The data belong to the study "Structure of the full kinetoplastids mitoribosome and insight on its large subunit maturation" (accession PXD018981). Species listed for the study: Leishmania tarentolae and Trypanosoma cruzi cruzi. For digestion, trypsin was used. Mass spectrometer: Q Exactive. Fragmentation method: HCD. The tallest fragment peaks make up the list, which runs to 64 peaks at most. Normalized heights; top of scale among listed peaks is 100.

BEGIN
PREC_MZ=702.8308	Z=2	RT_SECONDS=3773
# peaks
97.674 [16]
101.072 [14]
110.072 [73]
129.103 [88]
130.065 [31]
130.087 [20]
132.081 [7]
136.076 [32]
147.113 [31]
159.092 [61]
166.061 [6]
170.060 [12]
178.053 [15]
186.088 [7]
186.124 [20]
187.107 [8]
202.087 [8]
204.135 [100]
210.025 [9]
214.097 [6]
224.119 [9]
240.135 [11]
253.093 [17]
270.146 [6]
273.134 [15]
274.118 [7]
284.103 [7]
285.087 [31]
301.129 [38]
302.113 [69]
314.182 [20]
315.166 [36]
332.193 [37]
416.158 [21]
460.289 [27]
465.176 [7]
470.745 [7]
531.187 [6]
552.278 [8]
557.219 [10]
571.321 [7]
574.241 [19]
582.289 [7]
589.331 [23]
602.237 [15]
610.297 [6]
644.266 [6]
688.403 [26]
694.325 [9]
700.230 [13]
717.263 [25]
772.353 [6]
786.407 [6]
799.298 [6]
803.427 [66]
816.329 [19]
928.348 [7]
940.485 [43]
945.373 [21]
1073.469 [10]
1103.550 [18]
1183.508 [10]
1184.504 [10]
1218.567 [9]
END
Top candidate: WDYHDVEKQGK
Estimated probability: 99%
Modified residues: none
Molecular formula: C63H89N17O20
Monoisotopic mass: 1403.6470 Da
Mass error: +0.0 ppm
Matched intensity: 82%
Cleavages seen: 10 of 10
Organism: Leishmania tarentolae
Neutral mass: 1403.647 Da
Labelled peaks: 101.072: immonium Q, 110.072: immonium H, 129.103: y1-H2O, 130.087: y1-NH3, 136.076: immonium Y, 147.113: y1, 159.092: immonium W, 186.088: int(QG), 186.124: y2-H2O, 187.107: y2-NH3, 204.135: y2, 253.093: int(HD), 273.134: int(YH-CO), 274.118: a2, 284.103: b2-H2O, 301.129: int(YH), 302.113: b2, 314.182: y3-H2O, 315.166: y3-NH3, 332.193: y3, 416.158: int(DYH), 460.289: y4, 465.176: b3, 470.745: y8^2+, 531.187: int(DYHD), 552.278: y9^2+, 571.321: y5-H2O, 574.241: a4, 589.331: y5, 602.237: b4, 688.403: y6, 717.263: b5, 786.407: y7-NH3, 803.427: y7, 816.329: b6, 940.485: y8, 945.373: b7, 1073.469: b8, 1103.550: y9, 1183.508: b9-H2O, 1184.504: b9-NH3, 1218.567: y10